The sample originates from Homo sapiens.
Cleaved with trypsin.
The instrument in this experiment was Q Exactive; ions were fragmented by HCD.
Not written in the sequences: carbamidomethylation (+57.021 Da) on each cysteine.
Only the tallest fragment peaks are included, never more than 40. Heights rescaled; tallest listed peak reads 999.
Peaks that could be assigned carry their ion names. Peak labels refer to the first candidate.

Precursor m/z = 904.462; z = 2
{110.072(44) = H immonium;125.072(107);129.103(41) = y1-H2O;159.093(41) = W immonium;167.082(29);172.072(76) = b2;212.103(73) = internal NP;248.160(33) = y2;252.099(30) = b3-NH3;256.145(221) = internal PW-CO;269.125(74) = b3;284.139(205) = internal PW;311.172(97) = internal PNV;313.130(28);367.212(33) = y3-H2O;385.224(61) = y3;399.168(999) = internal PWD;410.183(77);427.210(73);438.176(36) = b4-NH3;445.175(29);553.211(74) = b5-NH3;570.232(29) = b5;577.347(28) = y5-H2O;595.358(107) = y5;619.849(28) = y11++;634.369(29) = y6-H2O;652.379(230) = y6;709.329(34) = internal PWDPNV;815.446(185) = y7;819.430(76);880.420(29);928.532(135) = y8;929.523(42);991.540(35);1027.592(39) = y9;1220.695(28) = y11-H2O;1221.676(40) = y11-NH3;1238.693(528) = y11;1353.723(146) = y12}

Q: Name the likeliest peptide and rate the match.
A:
1) GNPWDPNVLYGPLHTK 99%

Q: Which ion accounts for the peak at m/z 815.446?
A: The peak at m/z 815.446 is assigned to y7, which represents the last 7 residues (YGPLHTK), charge 1+.